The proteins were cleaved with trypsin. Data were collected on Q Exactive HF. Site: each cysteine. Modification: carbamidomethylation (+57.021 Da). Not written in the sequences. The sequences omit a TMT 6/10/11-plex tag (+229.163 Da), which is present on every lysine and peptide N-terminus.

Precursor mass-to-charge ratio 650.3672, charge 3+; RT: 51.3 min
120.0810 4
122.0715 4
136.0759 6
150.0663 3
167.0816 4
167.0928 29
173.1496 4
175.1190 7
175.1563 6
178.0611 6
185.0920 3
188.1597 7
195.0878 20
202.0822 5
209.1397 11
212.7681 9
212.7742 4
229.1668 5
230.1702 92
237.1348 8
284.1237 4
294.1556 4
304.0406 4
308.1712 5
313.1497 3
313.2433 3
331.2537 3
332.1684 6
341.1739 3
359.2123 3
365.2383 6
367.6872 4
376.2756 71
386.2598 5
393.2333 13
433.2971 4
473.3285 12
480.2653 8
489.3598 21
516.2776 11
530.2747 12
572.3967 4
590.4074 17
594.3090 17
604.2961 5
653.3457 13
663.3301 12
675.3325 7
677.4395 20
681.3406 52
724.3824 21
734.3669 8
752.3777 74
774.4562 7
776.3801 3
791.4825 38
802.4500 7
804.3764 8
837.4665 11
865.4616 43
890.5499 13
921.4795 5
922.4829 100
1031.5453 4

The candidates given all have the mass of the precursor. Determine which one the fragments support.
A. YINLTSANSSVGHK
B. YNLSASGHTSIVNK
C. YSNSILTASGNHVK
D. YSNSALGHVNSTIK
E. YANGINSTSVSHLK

D; YSNSALGHVNSTIK. Series b and y, matched ions: 2 for A, 6 for B, 5 for C, 14 for D and 3 for E.

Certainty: almost certain, 99%
Peak labels: y1+ 376.2756; y2+ 489.3598; y3+ 590.4074; y4+ 677.4395; y5+ 791.4825; y6+ 890.5499; b1+ 393.2333; b2+ 480.2653; b3+ 594.3090; b4+ 681.3406; b5+ 752.3777; b6+ 865.4616; b7+ 922.4829; b8++ 530.2747; y3-H2O+ 572.3967; y5-NH3+ 774.4562; b4-H2O+ 663.3301; b5-H2O+ 734.3669; a1+ 365.2383; a4+ 653.3457; a5+ 724.3824; a6+ 837.4665; int. GH-CO 167.0928; int. GH 195.0878; int. SN 202.0822; int. HV-CO 209.1397; int. HV 237.1348; int. GHV 294.1556; int. LGH 308.1712; imm Y 136.0759; cleaved tag 230.1702